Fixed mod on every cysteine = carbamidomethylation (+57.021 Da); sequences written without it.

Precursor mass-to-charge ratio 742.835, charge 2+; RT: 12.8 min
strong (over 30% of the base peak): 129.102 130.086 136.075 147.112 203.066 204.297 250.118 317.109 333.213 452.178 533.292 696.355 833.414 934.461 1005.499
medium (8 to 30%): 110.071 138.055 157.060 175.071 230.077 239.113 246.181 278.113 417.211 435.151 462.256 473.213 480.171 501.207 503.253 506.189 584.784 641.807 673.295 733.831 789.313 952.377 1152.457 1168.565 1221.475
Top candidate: SDNYATHYAESVK, probability 0.99
Modified residues: none
Formula: C64H93N17O24
Bonds covered: 11 of 12
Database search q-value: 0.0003
Residues the ladder does not order: S1-D2
Interpreted peaks: H immonium (110.07) | y1-H2O (129.10) | y1-NH3 (130.09) | Y immonium (136.08) | y1 (147.11) | a2 (175.07) | b2 (203.07) | DN internal (230.08) | TH internal (239.11) | y2 (246.18) | NY-CO internal (250.12) | NY internal (278.11) | b3 (317.11) | y3 (333.21) | y7^2 (417.21) | a4 (452.18) | y4 (462.26) | YATH internal (473.21) | b4 (480.17) | HYAE internal (501.21) | y9^2 (503.25) | y5 (533.29) | y10^2 (584.78) | y11^2 (641.81) | y6 (696.36) | precursor-H2O^2 (733.83) | b7 (789.31) | y7 (833.41) | y8 (934.46) | b8 (952.38) | y9 (1005.50) | b10 (1152.46) | y10 (1168.57) | b11-H2O (1221.48)

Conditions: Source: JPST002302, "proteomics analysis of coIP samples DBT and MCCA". The sample derives from Mus musculus. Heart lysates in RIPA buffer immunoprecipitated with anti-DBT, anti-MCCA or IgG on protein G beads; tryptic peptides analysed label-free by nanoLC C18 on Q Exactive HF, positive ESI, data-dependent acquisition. Experimental condition: treatment: IgG control pull-down. Digestion of the proteins employed trypsin. Peptide fragmentation: HCD.